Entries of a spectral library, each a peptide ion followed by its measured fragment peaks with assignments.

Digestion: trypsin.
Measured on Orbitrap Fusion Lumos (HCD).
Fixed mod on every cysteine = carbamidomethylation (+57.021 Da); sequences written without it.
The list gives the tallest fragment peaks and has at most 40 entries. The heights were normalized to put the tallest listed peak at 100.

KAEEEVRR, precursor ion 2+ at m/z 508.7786
```
m/z 112.087 intensidad 12 immonium R-17
m/z 129.103 intensidad 61
m/z 147.112 intensidad 15
m/z 175.120 intensidad 78 y1
m/z 178.310 intensidad 21
m/z 203.921 intensidad 23
m/z 205.916 intensidad 42
m/z 210.026 intensidad 34
m/z 232.112 intensidad 36
m/z 239.982 intensidad 16
m/z 250.085 intensidad 13
m/z 260.107 intensidad 23
m/z 262.140 intensidad 28
m/z 267.101 intensidad 13
m/z 305.956 intensidad 20
m/z 307.009 intensidad 29
m/z 331.143 intensidad 14
m/z 352.121 intensidad 24
m/z 355.917 intensidad 14
m/z 357.913 intensidad 38
m/z 359.608 intensidad 23
m/z 362.182 intensidad 20
m/z 391.901 intensidad 14
m/z 401.289 intensidad 19
m/z 409.212 intensidad 12 y6(2+)
m/z 421.993 intensidad 15
m/z 430.289 intensidad 13 y3
m/z 444.730 intensidad 30 y7(2+)
m/z 456.276 intensidad 14
m/z 491.256 intensidad 12
m/z 499.774 intensidad 27 p-18(2+)
m/z 500.267 intensidad 100 p-17(2+)
m/z 665.286 intensidad 20
m/z 688.376 intensidad 15 y5
m/z 800.391 intensidad 22 y6-17
m/z 817.416 intensidad 15 y6
m/z 842.438 intensidad 42 b7
m/z 860.451 intensidad 25
m/z 871.424 intensidad 24 y7-17
m/z 888.457 intensidad 24 y7
```
Conf.: 98%

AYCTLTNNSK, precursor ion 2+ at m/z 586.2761
```
m/z 110.072 intensidad 8
m/z 129.103 intensidad 17 y1-18
m/z 133.043 intensidad 32 immonium C(cam)
m/z 136.076 intensidad 57 immonium Y
m/z 147.113 intensidad 11 y1
m/z 175.119 intensidad 20
m/z 200.140 intensidad 7
m/z 207.113 intensidad 74 a2
m/z 235.108 intensidad 15 b2
m/z 262.086 intensidad 8 internal CT
m/z 276.167 intensidad 7
m/z 284.125 intensidad 18
m/z 348.189 intensidad 11 y3
m/z 355.200 intensidad 9
m/z 374.240 intensidad 9
m/z 383.193 intensidad 11
m/z 386.139 intensidad 6
m/z 462.231 intensidad 18 y4
m/z 476.231 intensidad 8
m/z 497.247 intensidad 15
m/z 505.752 intensidad 7
m/z 506.250 intensidad 26
m/z 528.266 intensidad 15
m/z 533.752 intensidad 11
m/z 545.757 intensidad 11
m/z 546.251 intensidad 22 y5-17
m/z 554.761 intensidad 48
m/z 563.278 intensidad 48 y5
m/z 563.767 intensidad 100
m/z 567.770 intensidad 9
m/z 568.260 intensidad 13
m/z 576.775 intensidad 23
m/z 577.271 intensidad 30 p-18(2+)
m/z 668.347 intensidad 6
m/z 676.364 intensidad 31 y6
m/z 719.335 intensidad 8
m/z 766.430 intensidad 7
m/z 777.412 intensidad 42 y7
m/z 920.424 intensidad 7 y8-17
m/z 937.443 intensidad 39 y8
```
Conf.: 99%